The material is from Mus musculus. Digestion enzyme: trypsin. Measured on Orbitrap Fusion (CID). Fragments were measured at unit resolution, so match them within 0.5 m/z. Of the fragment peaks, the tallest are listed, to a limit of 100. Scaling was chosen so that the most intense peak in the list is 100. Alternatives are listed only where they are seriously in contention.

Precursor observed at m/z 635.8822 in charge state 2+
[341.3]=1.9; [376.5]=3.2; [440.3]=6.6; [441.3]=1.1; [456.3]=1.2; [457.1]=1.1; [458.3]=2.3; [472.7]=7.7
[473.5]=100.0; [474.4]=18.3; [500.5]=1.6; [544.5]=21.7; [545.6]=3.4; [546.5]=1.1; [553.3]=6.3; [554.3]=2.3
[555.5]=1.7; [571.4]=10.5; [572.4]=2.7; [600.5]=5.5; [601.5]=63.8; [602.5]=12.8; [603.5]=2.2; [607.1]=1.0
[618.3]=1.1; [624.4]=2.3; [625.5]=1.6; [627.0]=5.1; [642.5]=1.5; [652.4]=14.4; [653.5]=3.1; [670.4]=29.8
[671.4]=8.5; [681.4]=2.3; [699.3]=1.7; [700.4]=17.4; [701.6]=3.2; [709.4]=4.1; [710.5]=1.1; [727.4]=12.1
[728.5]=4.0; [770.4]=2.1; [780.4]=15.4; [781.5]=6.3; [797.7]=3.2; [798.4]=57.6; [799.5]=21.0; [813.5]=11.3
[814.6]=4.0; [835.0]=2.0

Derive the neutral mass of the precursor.
1269.750 Da, i.e. (m/z − 1.00728) × 2.

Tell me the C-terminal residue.
K (lysine).

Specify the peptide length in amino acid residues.
Length: 11 residues.

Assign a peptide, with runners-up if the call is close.
DGVSVLVGAPK(+229.16)
Conf.: 0.99

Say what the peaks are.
[(440.3, "b5-H2O"), (441.3, "b5-H2O iso1"), (458.3, "b5"), (473.5, "y2"), (474.4, "y2 iso1"), (544.5, "y3"), (545.6, "y3 iso1"), (553.3, "b6-H2O"), (554.3, "b6-H2O iso1"), (571.4, "b6"), (572.4, "b6 iso1"), (601.5, "y4"), (602.5, "y4 iso1"), (627.0, "precursor-H2O^2+"), (652.4, "b7-H2O"), (653.5, "b7-H2O iso1"), (670.4, "b7"), (671.4, "b7 iso1"), (700.4, "y5"), (701.6, "y5 iso1"), (709.4, "b8-H2O"), (710.5, "b8-H2O iso1"), (727.4, "b8"), (728.5, "b8 iso1"), (770.4, "a9"), (780.4, "b9-H2O"), (781.5, "b9-H2O iso1"), (798.4, "b9"), (799.5, "b9 iso1"), (813.5, "y6"), (814.6, "y6 iso1")]

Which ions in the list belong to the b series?
b5, b6, b7, b8 and b9.

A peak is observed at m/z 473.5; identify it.
m/z 473.5 is identified as y2, representing the last 2 residues (PK), charge 1+.